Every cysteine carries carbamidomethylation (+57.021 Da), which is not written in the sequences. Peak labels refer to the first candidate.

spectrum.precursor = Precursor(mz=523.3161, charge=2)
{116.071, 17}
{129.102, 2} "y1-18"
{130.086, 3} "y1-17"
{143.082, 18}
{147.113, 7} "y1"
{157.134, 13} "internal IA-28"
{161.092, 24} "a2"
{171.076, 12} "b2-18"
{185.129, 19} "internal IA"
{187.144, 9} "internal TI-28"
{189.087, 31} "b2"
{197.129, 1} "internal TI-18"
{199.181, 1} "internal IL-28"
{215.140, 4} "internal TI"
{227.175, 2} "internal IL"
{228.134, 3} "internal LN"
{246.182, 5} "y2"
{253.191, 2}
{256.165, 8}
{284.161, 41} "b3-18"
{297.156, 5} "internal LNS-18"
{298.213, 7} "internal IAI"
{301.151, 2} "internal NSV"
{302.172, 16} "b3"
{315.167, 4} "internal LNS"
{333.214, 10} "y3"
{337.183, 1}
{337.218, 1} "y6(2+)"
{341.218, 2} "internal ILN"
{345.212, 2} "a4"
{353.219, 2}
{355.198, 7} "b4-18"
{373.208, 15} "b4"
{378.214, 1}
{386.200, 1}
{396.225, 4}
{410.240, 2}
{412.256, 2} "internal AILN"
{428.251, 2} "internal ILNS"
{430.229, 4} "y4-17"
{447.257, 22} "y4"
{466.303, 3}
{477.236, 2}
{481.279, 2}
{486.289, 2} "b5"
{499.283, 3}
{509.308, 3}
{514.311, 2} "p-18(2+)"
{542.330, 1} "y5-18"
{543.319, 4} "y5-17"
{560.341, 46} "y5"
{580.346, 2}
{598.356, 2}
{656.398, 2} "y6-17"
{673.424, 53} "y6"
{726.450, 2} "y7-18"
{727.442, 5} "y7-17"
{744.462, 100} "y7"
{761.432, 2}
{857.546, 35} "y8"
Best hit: STIAILNSVK
ID confidence: confident
Modifications: none | Molecular formula: C46H84N12O15 | Mass error: -0.3 ppm | Explained intensity: 87% | Protein match: Condensin-2 complex subunit D3 (NCAPD3, P42695) | Position in protein: 1350-1359 | Protein's organism: Homo sapiens

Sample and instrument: The material is from Homo sapiens. Fragmentation was done with HCD.